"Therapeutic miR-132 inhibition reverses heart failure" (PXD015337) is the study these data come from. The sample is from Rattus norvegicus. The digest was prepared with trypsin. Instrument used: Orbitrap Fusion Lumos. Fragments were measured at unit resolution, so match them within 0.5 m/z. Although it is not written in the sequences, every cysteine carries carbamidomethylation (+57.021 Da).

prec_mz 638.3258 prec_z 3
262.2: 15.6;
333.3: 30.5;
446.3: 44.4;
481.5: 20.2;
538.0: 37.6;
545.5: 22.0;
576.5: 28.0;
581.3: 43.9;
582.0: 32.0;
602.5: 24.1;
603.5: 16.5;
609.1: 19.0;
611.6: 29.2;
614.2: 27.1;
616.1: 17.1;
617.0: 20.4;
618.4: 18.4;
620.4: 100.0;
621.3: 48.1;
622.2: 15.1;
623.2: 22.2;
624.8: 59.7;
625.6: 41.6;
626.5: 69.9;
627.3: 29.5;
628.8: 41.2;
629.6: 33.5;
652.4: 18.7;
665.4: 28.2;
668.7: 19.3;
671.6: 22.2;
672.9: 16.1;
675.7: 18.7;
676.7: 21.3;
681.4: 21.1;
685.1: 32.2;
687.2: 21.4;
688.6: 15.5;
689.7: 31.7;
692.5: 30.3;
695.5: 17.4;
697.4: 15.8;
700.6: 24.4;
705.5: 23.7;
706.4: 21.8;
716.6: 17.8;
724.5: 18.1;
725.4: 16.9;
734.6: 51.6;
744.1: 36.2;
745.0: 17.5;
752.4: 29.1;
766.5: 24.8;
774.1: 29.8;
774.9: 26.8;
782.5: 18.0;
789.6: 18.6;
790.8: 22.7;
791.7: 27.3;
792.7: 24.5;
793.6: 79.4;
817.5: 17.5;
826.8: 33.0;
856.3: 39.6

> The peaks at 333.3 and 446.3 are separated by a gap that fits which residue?
Taking the difference yields 113.0, in agreement with leucine or isoleucine (L/I), residue mass 113.1.

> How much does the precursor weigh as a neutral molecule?
Computed: 1911.956 Da. Method: (m/z − 1.00728) × 3.

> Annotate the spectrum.
- 624.8: y12^2
- 734.6: b14^2
- 446.3: y4
- 581.3: y11^2
- 856.3: y16^2
- 538.0: y10^2
- 826.8: b16^2
- 685.1: b13^2
- 333.3: y3
- 752.4: b7
- 665.4: b6
- 705.5: y6
- 790.8: b15^2
- 545.5: y5
- 681.4: y13^2
- 481.5: y9^2
- 262.2: y2

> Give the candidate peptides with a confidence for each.
AMTTFLSSLGAQCVIASR 99%

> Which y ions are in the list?
y2, y3, y4, y5, y6, y9, y10, y11, y12, y13 and y16.